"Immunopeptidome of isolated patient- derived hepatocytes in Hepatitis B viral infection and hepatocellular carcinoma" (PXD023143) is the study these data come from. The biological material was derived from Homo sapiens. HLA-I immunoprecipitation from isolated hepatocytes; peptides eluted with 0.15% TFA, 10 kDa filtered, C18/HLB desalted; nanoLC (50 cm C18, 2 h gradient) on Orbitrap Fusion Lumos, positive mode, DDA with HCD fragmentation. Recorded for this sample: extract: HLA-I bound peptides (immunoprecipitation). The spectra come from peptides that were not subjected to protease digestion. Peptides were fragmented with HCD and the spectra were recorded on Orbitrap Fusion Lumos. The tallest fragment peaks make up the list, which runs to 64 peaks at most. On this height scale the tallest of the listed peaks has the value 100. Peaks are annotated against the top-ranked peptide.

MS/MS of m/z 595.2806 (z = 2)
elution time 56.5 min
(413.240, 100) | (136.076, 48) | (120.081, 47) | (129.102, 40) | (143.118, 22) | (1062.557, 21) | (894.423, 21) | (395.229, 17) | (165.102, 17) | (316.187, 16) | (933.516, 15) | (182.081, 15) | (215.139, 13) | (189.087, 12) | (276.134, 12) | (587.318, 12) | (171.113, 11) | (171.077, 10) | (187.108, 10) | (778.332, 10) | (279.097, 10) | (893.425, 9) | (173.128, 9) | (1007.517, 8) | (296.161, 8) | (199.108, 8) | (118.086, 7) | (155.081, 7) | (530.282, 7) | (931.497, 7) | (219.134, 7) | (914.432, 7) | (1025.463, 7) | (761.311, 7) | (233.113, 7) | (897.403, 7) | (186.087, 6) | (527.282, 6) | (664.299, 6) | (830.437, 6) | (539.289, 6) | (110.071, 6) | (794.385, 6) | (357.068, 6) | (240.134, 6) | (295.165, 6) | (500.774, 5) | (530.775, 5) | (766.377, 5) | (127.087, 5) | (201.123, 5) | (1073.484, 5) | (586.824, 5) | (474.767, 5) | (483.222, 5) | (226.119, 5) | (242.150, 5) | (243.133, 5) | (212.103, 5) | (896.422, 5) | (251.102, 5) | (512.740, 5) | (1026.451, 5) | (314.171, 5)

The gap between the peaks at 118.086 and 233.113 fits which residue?
With a residue mass of 115.027, aspartate (D) matches the gap of 115.027.

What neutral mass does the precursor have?
It is 1188.547 Da, since (m/z − 1.00728) × 2 gives that value.

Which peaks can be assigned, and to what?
{"118.086": "y1", "120.081": "immonium F", "136.076": "immonium Y", "233.113": "y2", "276.134": "b2", "512.740": "y8-H2O 2+", "794.385": "b6", "896.422": "y7-H2O", "897.403": "y7-NH3", "914.432": "y7", "1025.463": "y8-NH3"}

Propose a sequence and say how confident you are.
{"FQQDKFYDV": "good"}
Probable second peptide in the scan: GLYDSQNPPTV (2+, m/z 595.79): b2 171.113, y2 219.134, y3 316.187, y4 413.240, y5 527.282, b6 664.299, b7 778.332, b10 1073.484